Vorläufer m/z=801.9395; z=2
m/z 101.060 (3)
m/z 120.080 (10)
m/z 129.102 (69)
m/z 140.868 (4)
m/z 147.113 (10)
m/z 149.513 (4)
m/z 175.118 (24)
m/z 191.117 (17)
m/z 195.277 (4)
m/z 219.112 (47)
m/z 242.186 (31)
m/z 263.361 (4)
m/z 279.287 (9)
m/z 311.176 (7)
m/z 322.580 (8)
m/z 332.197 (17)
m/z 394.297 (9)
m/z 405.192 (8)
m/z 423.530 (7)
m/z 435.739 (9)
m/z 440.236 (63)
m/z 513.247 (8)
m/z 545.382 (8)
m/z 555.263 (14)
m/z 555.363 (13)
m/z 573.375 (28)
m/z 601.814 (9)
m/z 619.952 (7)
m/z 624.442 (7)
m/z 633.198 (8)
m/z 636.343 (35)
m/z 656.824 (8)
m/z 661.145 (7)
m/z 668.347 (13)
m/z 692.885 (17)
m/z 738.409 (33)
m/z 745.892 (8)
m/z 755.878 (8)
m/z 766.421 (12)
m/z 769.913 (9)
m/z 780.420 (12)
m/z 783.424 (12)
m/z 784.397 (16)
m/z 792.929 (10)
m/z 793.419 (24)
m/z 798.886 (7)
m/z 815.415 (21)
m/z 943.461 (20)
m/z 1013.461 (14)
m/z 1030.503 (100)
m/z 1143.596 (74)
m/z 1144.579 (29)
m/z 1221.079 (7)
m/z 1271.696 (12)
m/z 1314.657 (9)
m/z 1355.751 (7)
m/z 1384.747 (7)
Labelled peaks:
mz,ion
175.118,y1
440.236,y3
555.263,y4
668.347,y5
815.415,y6
1030.503,y8
1143.596,y9
1271.696,y10
636.343,y10^2
692.885,y11^2
766.421,y12^2
219.112,b2
332.197,b3
573.375,b5
555.363,b5-H2O
191.117,a2
545.382,a5
792.929,precursor-H2O^2
793.419,precursor-NH3^2
242.186,int LK
513.247,int FIDH
120.080,Imm-F
Shortlist:
  AFLKLSQFIDHQR (prob. 0.99)
Molecular formula: C74H115N21O19
Theoretical neutral mass: 1601.8678 Da
Error: -2.1 ppm
Share of listed intensity explained: 60%
Cleavages seen: 10 of 12

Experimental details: Conditions of this sample: run type: standard. Note that fragmentation was by HCD. These are synthetic peptides, not a digest.